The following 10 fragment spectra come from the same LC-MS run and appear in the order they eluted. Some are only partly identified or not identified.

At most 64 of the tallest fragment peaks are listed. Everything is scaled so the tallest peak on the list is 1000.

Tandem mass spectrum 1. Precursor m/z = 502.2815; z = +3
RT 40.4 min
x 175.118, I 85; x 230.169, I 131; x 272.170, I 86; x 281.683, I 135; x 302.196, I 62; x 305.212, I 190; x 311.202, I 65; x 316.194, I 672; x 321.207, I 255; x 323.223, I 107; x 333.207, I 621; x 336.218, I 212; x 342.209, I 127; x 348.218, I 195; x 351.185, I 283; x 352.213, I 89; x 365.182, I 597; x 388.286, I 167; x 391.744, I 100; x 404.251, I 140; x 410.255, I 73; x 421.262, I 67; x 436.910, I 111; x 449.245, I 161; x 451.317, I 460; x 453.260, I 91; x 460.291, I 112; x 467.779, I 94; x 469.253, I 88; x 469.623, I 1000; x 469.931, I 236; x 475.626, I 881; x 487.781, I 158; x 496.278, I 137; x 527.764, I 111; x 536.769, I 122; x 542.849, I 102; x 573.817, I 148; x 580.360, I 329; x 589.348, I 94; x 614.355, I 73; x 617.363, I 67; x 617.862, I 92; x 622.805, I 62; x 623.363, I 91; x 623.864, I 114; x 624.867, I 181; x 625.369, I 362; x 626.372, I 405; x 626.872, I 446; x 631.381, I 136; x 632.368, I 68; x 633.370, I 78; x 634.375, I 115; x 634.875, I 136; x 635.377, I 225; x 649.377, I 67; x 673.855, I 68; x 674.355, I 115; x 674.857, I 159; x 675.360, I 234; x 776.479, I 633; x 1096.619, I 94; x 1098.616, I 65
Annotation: 451.32 = y1, 580.36 = y2, 776.48 = y4, 281.68 = b2^2, 365.18 = b3^2, 527.76 = b6^2, 631.38 = b3-H3PO4, 316.19 = b3-H3PO4^2, 469.62 = parent-H3PO4^3, 496.28 = parent-H2O^3, 305.21 = tag ion
Assignment: [TMTpro]-TRS[Phospho]PVEK[TMTpro] - 90%

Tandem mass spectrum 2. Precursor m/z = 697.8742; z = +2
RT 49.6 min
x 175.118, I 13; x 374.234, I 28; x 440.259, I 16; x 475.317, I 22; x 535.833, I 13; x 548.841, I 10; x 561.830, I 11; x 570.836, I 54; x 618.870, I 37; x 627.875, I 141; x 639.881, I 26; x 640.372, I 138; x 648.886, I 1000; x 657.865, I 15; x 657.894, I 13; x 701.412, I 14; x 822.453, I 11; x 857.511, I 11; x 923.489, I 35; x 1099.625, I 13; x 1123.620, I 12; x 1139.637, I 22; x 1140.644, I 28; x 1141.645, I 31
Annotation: 175.12 = y1, 475.32 = b2, 701.41 = b4, 857.51 = b5, 440.26 = y4-H3PO4, 822.45 = y7-H3PO4, 561.83 = b8-H3PO4^2, 648.89 = parent-H3PO4^2
Assignment: [TMTpro]-GLPERPVS[Phospho]R - 65%; or something else - 35%

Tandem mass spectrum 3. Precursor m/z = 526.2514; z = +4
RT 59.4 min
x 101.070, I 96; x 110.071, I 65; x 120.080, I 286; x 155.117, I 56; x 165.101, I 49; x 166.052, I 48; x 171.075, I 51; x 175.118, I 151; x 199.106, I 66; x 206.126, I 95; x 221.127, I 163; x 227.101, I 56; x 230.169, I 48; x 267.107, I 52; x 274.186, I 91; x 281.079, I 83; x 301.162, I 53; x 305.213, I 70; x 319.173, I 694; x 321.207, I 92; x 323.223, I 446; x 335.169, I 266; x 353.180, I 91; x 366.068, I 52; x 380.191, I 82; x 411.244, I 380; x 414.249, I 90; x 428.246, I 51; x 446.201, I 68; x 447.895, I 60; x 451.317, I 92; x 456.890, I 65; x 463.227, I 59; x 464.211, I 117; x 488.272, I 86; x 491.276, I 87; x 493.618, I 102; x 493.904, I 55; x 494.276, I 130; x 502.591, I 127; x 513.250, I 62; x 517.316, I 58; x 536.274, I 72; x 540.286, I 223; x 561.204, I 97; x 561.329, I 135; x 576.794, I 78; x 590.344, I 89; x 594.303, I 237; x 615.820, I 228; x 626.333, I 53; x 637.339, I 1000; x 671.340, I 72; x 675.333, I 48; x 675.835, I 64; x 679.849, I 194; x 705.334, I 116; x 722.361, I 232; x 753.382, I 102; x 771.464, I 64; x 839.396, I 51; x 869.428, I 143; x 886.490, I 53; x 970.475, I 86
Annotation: 175.12 = y1, 274.19 = y2, 411.24 = y3, 206.13 = y3^2, 540.29 = y4, 637.34 = y5, 319.17 = y5^2, 839.40 = y7, 463.23 = int(PEHV), 464.21 = int(TFQS), 101.07 = imm. Q, 110.07 = imm. H, 120.08 = imm. F, 305.21 = tag ion
Assignment: [TMTpro]-QS[Phospho]SLTFQSSDPEHVR - 30%; or [TMTpro]-QSS[Phospho]LTFQSSDPEHVR - 20%; or [TMTpro]-QSSLT[Phospho]FQSSDPEHVR - 10%; or [TMTpro]-QSSLTFQS[Phospho]SDPEHVR - 10%; or something else - 30%

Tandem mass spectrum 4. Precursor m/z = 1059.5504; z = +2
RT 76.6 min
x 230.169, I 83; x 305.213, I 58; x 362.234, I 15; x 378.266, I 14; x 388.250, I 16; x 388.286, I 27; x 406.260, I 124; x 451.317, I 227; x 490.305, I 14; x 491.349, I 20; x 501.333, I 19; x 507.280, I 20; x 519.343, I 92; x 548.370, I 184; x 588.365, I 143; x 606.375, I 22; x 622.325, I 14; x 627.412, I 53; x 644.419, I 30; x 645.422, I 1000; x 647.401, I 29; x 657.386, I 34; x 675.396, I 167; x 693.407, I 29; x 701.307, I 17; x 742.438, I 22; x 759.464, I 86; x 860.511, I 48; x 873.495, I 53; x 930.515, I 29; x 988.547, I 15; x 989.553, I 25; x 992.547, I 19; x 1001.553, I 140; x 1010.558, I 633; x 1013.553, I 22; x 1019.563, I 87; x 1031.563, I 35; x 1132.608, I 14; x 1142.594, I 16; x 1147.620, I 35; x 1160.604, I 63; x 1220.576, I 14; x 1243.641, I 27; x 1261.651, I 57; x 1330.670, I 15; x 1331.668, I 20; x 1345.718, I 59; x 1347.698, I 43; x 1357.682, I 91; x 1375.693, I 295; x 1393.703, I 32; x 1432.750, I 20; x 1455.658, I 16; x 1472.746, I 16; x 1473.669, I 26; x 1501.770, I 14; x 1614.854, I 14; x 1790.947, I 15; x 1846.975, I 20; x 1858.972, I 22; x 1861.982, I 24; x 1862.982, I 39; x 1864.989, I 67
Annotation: 451.32 = y1, 548.37 = y2, 645.42 = y3, 759.46 = y4, 860.51 = y5, 989.55 = y6, 1147.62 = y8, 1345.72 = y10, 406.26 = b1, 519.34 = b2, 606.38 = b3, 1473.67 = b11, 627.41 = y3-H2O, 742.44 = y4-NH3, 1501.77 = y12-H3PO4, 1614.85 = y13-H3PO4, 501.33 = b2-H2O, 588.37 = b3-H2O, 675.40 = b4-H3PO4, 873.50 = b6-H3PO4, 930.52 = b7-H3PO4, 1031.56 = b8-H3PO4, 1160.60 = b9-H3PO4, 1261.65 = b10-H3PO4, 1375.69 = b11-H3PO4, 1455.66 = b11-H2O, 1472.75 = b12-H3PO4, 378.27 = a1, 491.35 = a2, 1010.56 = parent-H3PO4^2, 305.21 = tag ion
Assignment: [TMTpro]-TLSS[Phospho]PTGTETNPPK[TMTpro] - 70%; or [TMTpro]-TLS[Phospho]SPTGTETNPPK[TMTpro] - 25%

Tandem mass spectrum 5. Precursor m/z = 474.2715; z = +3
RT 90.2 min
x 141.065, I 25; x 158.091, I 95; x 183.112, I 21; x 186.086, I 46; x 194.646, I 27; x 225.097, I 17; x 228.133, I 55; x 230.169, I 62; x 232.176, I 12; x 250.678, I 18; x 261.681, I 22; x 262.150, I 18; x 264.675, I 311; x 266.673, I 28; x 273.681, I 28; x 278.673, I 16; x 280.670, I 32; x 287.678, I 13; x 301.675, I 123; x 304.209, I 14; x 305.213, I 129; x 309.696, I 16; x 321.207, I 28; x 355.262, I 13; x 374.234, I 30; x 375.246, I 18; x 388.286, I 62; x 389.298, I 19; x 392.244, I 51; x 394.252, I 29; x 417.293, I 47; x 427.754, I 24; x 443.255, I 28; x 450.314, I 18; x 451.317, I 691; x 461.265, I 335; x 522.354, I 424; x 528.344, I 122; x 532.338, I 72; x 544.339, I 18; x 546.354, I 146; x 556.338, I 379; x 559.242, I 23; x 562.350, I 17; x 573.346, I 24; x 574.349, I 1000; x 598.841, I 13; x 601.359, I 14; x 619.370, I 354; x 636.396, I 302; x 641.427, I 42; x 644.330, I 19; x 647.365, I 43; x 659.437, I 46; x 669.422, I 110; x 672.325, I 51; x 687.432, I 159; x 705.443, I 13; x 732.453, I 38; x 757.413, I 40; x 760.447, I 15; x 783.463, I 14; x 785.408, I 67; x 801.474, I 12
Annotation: 451.32 = y1, 522.35 = y2, 261.68 = y2^2, 636.40 = y3, 375.25 = y4^2, 392.24 = b1, 559.24 = b2, 672.33 = b3, 785.41 = b4, 619.37 = y3-NH3, 732.45 = y4-NH3, 461.27 = b2-H3PO4, 574.35 = b3-H3PO4, 687.43 = b4-H3PO4, 801.47 = b5-H3PO4, 644.33 = a3, 757.41 = a4, 158.09 = int(NA-CO), 186.09 = int(NA), 228.13 = int(LN), 305.21 = tag ion
Assignment: [TMTpro]-SS[Phospho]ILNAK[TMTpro] - 50%; or [TMTpro]-SS[Phospho]LLNAK[TMTpro] - 50%

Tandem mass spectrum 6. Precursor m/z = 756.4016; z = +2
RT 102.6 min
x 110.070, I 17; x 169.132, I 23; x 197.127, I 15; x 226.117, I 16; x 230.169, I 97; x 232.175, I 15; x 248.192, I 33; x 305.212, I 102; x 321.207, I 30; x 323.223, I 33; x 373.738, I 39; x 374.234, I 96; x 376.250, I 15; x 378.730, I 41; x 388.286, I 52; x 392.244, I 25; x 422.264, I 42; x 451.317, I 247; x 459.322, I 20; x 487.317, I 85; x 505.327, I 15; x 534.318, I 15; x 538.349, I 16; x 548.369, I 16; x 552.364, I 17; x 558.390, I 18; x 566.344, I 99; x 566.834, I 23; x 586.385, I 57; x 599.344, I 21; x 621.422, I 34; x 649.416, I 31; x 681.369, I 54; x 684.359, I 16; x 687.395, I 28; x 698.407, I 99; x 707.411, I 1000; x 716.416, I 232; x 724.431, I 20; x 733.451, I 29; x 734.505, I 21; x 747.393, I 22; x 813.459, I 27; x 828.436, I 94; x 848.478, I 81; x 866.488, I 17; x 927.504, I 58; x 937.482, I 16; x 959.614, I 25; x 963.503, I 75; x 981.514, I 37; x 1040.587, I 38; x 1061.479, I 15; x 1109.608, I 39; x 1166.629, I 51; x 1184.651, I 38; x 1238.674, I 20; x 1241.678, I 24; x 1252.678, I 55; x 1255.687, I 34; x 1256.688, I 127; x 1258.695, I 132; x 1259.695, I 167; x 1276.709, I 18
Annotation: 451.32 = y1, 566.34 = y2, 681.37 = y3, 828.44 = y4, 927.50 = y5, 1040.59 = y6, 684.36 = b3, 1061.48 = b6, 487.32 = b2-H3PO4, 586.39 = b3-H3PO4, 733.45 = b4-H3PO4, 848.48 = b5-H3PO4, 963.50 = b6-H3PO4, 707.41 = parent-H3PO4^2, 747.39 = parent-H2O^2, 305.21 = tag ion
Assignment: [TMTpro]-S[Phospho]IVFDDK[TMTpro] - 98%

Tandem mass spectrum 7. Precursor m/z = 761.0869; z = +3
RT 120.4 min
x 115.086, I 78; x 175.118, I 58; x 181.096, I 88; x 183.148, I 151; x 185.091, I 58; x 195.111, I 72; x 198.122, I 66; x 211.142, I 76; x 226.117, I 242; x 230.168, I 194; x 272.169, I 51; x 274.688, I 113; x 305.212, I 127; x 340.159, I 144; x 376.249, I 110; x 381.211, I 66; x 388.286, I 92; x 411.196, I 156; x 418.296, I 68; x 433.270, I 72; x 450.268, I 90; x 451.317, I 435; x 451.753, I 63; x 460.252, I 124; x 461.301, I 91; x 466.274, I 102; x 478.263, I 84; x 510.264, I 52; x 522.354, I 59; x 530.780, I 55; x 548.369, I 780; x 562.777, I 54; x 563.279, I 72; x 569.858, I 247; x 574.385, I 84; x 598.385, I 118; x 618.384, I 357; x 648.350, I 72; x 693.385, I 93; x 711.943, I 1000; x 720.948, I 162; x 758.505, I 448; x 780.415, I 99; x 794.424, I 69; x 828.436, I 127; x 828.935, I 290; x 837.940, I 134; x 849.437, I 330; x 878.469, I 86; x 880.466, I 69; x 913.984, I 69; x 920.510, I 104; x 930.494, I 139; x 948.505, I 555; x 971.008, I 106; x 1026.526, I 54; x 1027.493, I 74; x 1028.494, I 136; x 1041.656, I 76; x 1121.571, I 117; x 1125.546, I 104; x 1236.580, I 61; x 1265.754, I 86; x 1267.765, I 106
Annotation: 451.32 = y1, 548.37 = y2, 274.69 = y2^2, 758.51 = y4, 1041.66 = y7, 569.86 = y8^2, 618.38 = y9^2, 376.25 = b1, 433.27 = b2, 693.39 = b4, 780.42 = b5, 849.44 = b6-H3PO4, 948.51 = b7-H3PO4, 183.15 = int(PL-CO), 185.09 = int(PS), 195.11 = int(PP), 211.14 = int(PL), 381.21 = int(PPSV), 478.26 = int(PPPSV), 305.21 = tag ion
Assignment: [TMTpro]-AGPYSS[Phospho]VPPPSVPLPK[TMTpro] - 90%; or [TMTpro]-AGPYS[Phospho]SVPPPSVPLPK[TMTpro] - 5%

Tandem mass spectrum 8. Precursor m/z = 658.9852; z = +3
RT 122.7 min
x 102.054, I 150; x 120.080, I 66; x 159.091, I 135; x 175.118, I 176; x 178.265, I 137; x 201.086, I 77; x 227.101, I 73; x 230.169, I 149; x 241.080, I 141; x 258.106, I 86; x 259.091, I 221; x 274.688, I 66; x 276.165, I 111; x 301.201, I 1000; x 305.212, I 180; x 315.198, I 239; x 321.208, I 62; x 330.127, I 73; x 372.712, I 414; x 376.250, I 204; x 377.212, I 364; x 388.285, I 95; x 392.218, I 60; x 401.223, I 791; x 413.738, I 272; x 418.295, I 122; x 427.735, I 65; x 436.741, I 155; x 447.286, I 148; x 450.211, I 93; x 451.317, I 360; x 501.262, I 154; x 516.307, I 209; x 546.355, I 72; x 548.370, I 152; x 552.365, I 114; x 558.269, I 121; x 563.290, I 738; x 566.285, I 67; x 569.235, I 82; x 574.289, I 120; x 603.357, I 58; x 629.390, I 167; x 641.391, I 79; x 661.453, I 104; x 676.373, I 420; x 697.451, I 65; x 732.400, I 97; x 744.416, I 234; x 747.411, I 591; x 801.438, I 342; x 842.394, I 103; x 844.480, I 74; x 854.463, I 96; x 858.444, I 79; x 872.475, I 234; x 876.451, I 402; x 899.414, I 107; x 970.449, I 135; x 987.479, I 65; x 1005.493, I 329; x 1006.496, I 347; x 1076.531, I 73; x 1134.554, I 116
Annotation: 175.12 = y1, 276.17 = y2, 377.21 = y3, 563.29 = y4, 676.37 = y5, 747.41 = y6, 876.45 = y7, 1005.49 = y8, 1076.53 = y9, 376.25 = b1, 447.29 = b2, 842.39 = b5, 899.41 = b6, 970.45 = b7, 858.44 = y7-H2O, 987.48 = y8-H2O, 558.27 = y10-H2O^2, 516.31 = b3-H3PO4, 629.39 = b4-H3PO4, 744.42 = b5-H3PO4, 801.44 = b6-H3PO4, 872.48 = b7-H3PO4, 201.09 = int(AE), 241.08 = int(EE-H2O), 258.11 = int(GAE), 259.09 = int(EE), 330.13 = int(AEE), 102.05 = imm. E, 159.09 = imm. W, 305.21 = tag ion, 1006.50 = y8 13C
Assignment: [TMTpro]-AAS[Phospho]LDGAEEALWTTR - 98%

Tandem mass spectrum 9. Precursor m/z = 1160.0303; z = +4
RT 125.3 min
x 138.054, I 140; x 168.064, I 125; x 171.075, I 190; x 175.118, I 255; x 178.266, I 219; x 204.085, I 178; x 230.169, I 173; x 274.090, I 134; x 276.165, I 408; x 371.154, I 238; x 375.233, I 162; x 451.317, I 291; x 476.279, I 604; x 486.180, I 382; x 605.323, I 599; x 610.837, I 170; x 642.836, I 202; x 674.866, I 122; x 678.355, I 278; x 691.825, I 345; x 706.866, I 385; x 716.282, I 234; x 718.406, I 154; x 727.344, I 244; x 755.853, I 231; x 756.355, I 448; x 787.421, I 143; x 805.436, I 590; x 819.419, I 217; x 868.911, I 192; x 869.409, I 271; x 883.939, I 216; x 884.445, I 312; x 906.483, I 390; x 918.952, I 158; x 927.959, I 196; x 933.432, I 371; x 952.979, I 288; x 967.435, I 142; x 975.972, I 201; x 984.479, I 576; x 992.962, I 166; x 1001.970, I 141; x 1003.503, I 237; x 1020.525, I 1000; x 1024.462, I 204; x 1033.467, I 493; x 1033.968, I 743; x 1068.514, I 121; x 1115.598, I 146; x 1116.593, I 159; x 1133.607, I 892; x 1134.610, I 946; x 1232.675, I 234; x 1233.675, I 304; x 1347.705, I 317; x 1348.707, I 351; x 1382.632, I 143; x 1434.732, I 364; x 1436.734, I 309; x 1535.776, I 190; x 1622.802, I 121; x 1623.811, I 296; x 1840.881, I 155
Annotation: 175.12 = y1, 276.17 = y2, 375.23 = y3, 476.28 = y4, 605.32 = y5, 718.41 = y6, 805.44 = y7, 906.48 = y8, 1020.53 = y9, 1133.61 = y10, 1232.68 = y11, 1347.71 = y12, 1434.73 = y13, 1535.78 = y14, 1622.80 = y15, 1382.63 = b6, 691.83 = b6^2, 727.34 = b7^2, 755.85 = b8^2, 1033.47 = b13^2, 787.42 = y7-H2O, 1003.50 = y9-NH3, 1115.60 = y10-H2O, 642.84 = b6-H3PO4^2, 678.36 = b7-H3PO4^2, 706.87 = b8-H3PO4^2, 819.42 = b10-H3PO4^2, 883.94 = b11-H3PO4^2, 967.44 = b12-H2O^2, 984.48 = b13-H3PO4^2, 1024.46 = b13-H2O^2, 371.15 = int(PSAD), 486.18 = int(PSADD), 884.45 = b11-H3PO4^2 13C, 1033.97 = b13^2 13C, 1116.59 = y10-H2O 13C, 1134.61 = y10 13C, 1233.68 = y11 13C, 1348.71 = y12 13C
Assignment: [TMTpro]-K[TMTpro]SM[Oxidation]S[Phospho]EDAGPQESNPSADDFTSESTSDVLNTSLETVTR - 60%; or [TMTpro]-K[TMTpro]S[Phospho]M[Oxidation]SEDAGPQESNPSADDFTSESTSDVLNTSLETVTR - 35%

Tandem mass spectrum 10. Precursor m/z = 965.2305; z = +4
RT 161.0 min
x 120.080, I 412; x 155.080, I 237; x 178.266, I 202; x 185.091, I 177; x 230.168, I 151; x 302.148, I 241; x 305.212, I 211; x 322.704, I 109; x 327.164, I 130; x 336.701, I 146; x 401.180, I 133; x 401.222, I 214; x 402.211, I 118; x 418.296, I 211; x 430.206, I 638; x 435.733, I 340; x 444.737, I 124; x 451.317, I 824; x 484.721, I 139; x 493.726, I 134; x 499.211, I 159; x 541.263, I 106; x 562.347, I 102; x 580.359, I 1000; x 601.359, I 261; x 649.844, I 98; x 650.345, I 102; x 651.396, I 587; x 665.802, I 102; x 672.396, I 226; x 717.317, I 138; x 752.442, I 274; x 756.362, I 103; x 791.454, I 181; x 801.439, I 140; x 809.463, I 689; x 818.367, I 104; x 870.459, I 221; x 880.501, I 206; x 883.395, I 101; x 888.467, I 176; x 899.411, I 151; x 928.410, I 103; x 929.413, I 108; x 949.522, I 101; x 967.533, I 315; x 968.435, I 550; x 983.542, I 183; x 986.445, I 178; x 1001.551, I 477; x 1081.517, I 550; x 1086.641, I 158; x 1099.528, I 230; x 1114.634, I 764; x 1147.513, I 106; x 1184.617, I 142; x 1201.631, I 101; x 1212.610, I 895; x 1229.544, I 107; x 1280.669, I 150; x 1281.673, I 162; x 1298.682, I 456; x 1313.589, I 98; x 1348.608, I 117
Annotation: 451.32 = y1, 580.36 = y2, 651.40 = y3, 752.44 = y4, 809.46 = y5, 880.50 = y6, 967.53 = y7, 1201.63 = y9, 1298.68 = y10, 649.84 = y10^2, 418.30 = b1, 899.41 = b6, 986.45 = b7, 1099.53 = b8, 1212.61 = b9, 562.35 = y2-H2O, 791.45 = y5-H2O, 949.52 = y7-H2O, 1280.67 = y10-H2O, 601.36 = b4-H3PO4, 672.40 = b5-H3PO4, 801.44 = b6-H3PO4, 888.47 = b7-H3PO4, 968.44 = b7-H2O, 1001.55 = b8-H3PO4, 1081.52 = b8-H2O, 1114.63 = b9-H3PO4, 1184.62 = a9, 155.08 = int(PG), 185.09 = int(PS), 302.15 = int(PGF), 327.16 = int(QPT), 430.21 = int(PGFQ), 499.21 = int(PTQGD), 120.08 = imm. F, 305.21 = tag ion, 650.35 = y10^2 13C, 1281.67 = y10-H2O 13C
Assignment: [TMTpro]-LGGS[Phospho]AESLIPGFQPTQGDAFTTPSFSAGTAEK[TMTpro] - 95%

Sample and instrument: Phosphoproteomics runs (pSer/pThr/pTyr) of TMT-labelled multiplexed samples, acquired in several TMT batches, each fractionated before LC-MS. Sample conditions: fraction: 5. Proteolysis: trypsin. Acquired with HCD fragmentation.